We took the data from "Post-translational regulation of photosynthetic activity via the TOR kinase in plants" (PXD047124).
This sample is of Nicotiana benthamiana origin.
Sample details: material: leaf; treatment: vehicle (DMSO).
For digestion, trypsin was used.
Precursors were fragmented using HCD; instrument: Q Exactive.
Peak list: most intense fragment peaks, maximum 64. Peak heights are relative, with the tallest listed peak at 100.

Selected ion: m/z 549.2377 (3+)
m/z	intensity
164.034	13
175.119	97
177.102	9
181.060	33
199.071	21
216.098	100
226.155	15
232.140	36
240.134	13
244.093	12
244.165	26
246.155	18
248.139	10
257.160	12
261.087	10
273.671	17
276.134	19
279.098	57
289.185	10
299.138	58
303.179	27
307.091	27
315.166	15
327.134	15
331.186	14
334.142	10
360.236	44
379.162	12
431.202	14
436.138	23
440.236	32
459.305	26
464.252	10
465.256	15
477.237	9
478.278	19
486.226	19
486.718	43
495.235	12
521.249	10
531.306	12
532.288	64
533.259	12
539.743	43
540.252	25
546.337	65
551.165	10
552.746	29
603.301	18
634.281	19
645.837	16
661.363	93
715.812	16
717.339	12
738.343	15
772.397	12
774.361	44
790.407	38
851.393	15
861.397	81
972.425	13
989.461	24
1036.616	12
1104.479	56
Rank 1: SQYYDQSGNYHQR (0.99)
Modifications: none | Monoisotopic mass: 1644.6917 Da | Backbone bonds with an ion: 11 of 12 | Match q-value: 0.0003 | Measured neutral mass: 1644.691 Da | Residues the ladder does not order: S1-Q2
What each peak is:
164.034	13	?
175.119	97	y(1)
177.102	9	?
181.060	33	?
199.071	21	b(2)-NH3
216.098	100	b(2)
226.155	15	?
232.140	36	?
240.134	13	?
244.093	12	?
244.165	26	?
246.155	18	?
248.139	10	?
257.160	12	?
261.087	10	?
273.671	17	?
276.134	19	?
279.098	57	?
289.185	10	?
299.138	58	?
303.179	27	y(2)
307.091	27	?
315.166	15	?
327.134	15	?
331.186	14	?
334.142	10	?
360.236	44	?
379.162	12	b(3)
431.202	14	y(7)++
436.138	23	?
440.236	32	y(3)
459.305	26	?
464.252	10	?
465.256	15	?
477.237	9	?
478.278	19	?
486.226	19	y(8)-H2O++
486.718	43	y(8)-NH3++
495.235	12	y(8)++
521.249	10	?
531.306	12	?
532.288	64	?
533.259	12	?
539.743	43	?
540.252	25	?
546.337	65	?
551.165	10	?
552.746	29	y(9)++
603.301	18	y(4)
634.281	19	y(10)++
645.837	16	?
661.363	93	?
715.812	16	y(11)++
717.339	12	y(5)
738.343	15	?
772.397	12	?
774.361	44	y(6)
790.407	38	?
851.393	15	?
861.397	81	y(7)
972.425	13	y(8)-NH3
989.461	24	y(8)
1036.616	12	?
1104.479	56	y(9)